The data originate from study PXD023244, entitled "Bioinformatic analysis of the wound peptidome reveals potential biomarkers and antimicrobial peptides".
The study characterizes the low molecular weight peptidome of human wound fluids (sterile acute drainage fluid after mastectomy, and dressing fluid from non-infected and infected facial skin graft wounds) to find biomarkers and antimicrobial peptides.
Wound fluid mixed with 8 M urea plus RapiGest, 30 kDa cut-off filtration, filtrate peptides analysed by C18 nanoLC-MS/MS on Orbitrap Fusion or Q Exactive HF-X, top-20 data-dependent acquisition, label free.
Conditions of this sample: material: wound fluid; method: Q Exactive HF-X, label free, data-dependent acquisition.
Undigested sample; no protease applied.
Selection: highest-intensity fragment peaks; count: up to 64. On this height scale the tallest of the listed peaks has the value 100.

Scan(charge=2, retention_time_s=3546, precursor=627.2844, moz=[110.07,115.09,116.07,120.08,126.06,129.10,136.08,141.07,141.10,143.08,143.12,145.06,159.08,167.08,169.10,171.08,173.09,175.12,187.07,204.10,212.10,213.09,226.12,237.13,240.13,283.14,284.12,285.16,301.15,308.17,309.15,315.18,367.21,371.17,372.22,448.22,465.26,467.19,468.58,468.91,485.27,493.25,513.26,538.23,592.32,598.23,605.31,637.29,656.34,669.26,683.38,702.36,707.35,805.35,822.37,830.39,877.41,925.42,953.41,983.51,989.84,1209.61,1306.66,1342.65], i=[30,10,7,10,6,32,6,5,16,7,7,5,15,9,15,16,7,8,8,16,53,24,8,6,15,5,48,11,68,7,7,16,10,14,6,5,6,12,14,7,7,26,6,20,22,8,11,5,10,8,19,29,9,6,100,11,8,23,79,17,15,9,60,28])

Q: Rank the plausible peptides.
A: NAVAHVDDMPNA
Confidence in the match: 99%
Could also be: none

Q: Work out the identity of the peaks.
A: y2 204.10 | y3 301.15 | b3 285.16 | b5 493.25 | b6 592.32 | b7 707.35 | b8 822.37 | b9 953.41 | y2-NH3 187.07 | y3-H2O 283.14 | y3-NH3 284.12 | b8-NH3 805.35 | a5 465.26 | a9 925.42 | internal-VAH 308.17 | internal-HVDD 467.19 | imm H 110.07

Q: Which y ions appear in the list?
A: y2 and y3.